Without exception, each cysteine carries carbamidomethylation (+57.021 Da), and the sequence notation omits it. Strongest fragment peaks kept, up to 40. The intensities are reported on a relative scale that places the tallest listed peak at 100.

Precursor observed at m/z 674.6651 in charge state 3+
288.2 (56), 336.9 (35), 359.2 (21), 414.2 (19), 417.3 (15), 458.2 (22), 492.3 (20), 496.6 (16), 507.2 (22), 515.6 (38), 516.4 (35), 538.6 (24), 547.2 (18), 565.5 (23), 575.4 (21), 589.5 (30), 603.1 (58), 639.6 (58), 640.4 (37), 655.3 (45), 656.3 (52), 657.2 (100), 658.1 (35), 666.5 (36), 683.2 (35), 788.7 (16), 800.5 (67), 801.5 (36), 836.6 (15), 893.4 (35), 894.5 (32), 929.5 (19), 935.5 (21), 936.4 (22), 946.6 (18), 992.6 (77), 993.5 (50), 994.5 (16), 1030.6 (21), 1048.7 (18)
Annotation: y(2) 288.2, y(3) 417.3, y(5) 575.4, y(6)^2+ 336.9, y(7) 800.5, y(8) 929.5, y(9) 1030.6, y(9)^2+ 515.6, y(10)^2+ 565.5, b(5) 683.2, b(7) 893.4, b(8) 992.6, b(8)^2+ 496.6, b(9)^2+ 547.2, a(4) 492.3, y(6)-NH3 or a(5) 655.3, y(7) M+1 801.5, b(8) M+1 993.5
Possible identities:
- [Formyl]-FESQYPIVTEQPSAEIR (confidence 65%)
- FES[Formyl]QYPIVTEQPSAEIR (confidence 25%)
The peaks do not settle the modification site.
Protein: SWI/SNF global transcription activator complex subunit SWP82 (SWP82, P43554)
Location: 270-286
Measured neutral mass: 2020.973 Da

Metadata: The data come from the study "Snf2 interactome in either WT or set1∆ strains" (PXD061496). The sample derives from Saccharomyces cerevisiae. Sample details: material: Snf2-GFP affinity purification; extract: GFP nanobody pull-down, in-gel trypsin digest. Cleavage enzyme: trypsin. The peptides were measured on Orbitrap Fusion. Low-resolution MS/MS; allow 0.5 m/z on fragment masses.